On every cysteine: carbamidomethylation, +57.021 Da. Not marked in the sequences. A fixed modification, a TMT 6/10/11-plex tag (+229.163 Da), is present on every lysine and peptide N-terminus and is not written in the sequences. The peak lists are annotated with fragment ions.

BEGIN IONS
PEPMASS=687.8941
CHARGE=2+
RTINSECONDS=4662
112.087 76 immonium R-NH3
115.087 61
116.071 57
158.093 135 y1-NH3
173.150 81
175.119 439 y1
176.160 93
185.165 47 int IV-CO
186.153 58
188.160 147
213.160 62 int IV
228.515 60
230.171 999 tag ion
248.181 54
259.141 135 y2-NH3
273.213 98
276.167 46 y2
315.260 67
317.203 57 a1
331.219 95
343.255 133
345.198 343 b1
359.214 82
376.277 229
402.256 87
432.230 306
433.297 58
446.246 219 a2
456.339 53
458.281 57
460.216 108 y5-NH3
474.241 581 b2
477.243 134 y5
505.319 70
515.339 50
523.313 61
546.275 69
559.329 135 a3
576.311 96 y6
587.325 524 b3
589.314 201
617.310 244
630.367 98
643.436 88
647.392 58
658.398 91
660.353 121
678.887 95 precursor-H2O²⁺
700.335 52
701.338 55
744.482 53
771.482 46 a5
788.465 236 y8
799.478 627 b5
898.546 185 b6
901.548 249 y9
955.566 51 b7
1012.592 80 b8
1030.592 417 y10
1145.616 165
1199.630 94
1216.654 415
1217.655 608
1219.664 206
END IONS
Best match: DEIVLVGGSTR
Confidence: 0.99
Mods: only the fixed ones
Molecular formula: C56[13C]4H104N15[15N]O20
Explained intensity: 57%
Backbone bonds with an ion: 9 of 10
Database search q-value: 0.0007
Observed mass: 1373.774 Da
Residues the ladder does not order: V4-L5

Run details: Source species: Saccharomyces cerevisiae. Conditions of this sample: strain: BY4743 (diploid); material: isolated nuclei. The digesting enzyme was trypsin. Spectrometer: Q Exactive.